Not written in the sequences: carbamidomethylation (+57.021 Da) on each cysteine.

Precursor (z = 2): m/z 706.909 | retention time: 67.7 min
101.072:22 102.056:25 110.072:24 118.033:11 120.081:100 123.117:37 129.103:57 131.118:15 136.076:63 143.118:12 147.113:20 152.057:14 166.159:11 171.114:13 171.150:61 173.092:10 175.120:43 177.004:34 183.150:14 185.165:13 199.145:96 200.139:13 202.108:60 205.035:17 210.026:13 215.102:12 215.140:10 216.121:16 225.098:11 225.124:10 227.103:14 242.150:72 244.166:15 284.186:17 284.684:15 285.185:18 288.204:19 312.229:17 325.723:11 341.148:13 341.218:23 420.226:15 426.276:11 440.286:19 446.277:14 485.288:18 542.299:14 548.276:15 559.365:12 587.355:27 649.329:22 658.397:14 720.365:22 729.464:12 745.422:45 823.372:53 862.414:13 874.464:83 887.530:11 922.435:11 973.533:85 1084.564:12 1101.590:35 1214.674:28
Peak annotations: 175.120 [y1 +R], 288.204 [y2 +L], 587.355 [y5 +GIE], 658.397 [y6 +A], 745.422 [y7 +S], 874.464 [y8 +E], 973.533 [y9 +V], 1101.590 [y10 +Q], 1214.674 [y11 +L], 199.145 [b2 +VV], 312.229 [b3 +L], 440.286 [b4 +Q], 1084.564 [y10-NH3], 542.299 [y10-H2O(2+)], 171.150 [a2], 242.150 [int AGI], 341.218 [int VLQ], 101.072 [Q immonium], 102.056 [E immonium]
Potential peptides:
1) VVLQVESAGIELR, probability 0.99
Explained intensity: 44%; Bond coverage: 9 of 12; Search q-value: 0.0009; Protein's organism: Ectocarpus siliculosus; Observed mass: 1411.803 Da; Order not shown by the fragments: G9-E11

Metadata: Species sampled: Ectocarpus siliculosus. Conditions of this sample: strain: Ec32; material: histones from isolated nuclei; extract: acid-extracted histones, SDS-PAGE gel band, protease digest. The digesting enzyme was trypsin. How were the spectra acquired? On Q Exactive HF-X, using HCD.